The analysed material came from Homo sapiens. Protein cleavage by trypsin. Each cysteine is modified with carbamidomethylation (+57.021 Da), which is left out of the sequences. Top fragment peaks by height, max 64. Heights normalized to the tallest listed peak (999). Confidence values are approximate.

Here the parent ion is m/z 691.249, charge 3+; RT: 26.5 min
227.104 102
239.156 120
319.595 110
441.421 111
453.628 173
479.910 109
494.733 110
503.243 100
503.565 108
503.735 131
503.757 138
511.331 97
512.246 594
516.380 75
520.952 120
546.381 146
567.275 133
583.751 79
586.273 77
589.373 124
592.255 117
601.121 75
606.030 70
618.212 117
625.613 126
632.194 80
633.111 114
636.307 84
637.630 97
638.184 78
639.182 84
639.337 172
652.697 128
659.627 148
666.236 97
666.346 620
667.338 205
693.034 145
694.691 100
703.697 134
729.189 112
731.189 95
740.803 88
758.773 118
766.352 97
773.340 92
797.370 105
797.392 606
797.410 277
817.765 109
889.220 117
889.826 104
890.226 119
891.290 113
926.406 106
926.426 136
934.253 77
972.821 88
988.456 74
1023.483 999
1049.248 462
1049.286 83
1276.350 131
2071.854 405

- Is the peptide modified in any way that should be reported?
  Yes. Present: phosphorylation on Y5.

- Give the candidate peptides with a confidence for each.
  GHMCY(ph)CCPEMVEYQK
Conf.: 0.99
Next best: none found

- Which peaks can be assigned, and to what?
  y4 567.28
y5 666.35
y6 797.39
y7 926.43
y8 1023.48
y8^2 512.25
y9^2 592.26
b5 729.19
b6 889.22
b7 1049.25
b9^2 638.18
b10^2 703.70
b12^2 817.77
y8-18^2 503.24
y8-17^2 503.74
y9-17^2 583.75
b10-18^2 694.69
PE internal 227.10
b6 isotope 890.23

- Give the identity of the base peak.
  The signal at m/z 1023.483 is annotated y8: the last 8 residues (PEMVEYQK), charge 1+.

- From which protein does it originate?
  Pogo transposable element with ZNF domain (POGZ, Q7Z3K3), residues 392 to 406.

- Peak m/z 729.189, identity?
  m/z 729.189 is assigned as b5, that is, the first 5 residues (GHMCY), charge 1+.

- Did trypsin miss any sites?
  Count: 0.